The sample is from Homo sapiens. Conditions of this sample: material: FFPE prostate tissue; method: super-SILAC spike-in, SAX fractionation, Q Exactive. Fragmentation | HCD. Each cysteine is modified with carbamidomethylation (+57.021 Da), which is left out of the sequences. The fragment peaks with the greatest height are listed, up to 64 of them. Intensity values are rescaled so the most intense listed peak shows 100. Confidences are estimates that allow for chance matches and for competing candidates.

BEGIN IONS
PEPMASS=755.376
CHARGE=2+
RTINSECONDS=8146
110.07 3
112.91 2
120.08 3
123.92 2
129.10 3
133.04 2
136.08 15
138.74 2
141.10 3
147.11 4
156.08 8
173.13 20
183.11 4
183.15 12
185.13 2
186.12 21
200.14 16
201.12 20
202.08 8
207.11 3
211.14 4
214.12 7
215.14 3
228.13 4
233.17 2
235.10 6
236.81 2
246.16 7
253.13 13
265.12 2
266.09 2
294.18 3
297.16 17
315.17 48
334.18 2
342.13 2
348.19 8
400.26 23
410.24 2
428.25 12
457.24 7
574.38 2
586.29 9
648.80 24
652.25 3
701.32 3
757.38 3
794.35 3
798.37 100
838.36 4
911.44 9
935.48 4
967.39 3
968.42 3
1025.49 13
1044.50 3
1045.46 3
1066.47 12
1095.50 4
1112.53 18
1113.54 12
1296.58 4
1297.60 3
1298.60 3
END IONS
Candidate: [Acetyl]-NKISNIPDEYFK (90%)
Protein's organism: Homo sapiens
Residues the ladder does not order: N1-I3
Fragment annotation: 120.08 is immonium F; 129.10 is y1-H2O; 136.08 is immonium Y; 147.11 is y1; 294.18 is y2; 297.16 is internal-ISN-H2O; 315.17 is internal-ISN; 342.13 is internal-PDE; 348.19 is b6-NH3²⁺; 428.25 is internal-ISNI; 457.24 is y3; 586.29 is y4; 701.32 is y5; 798.37 is y6; 911.44 is y7; 1025.49 is y8; 1095.50 is y9-NH3; 1112.53 is y9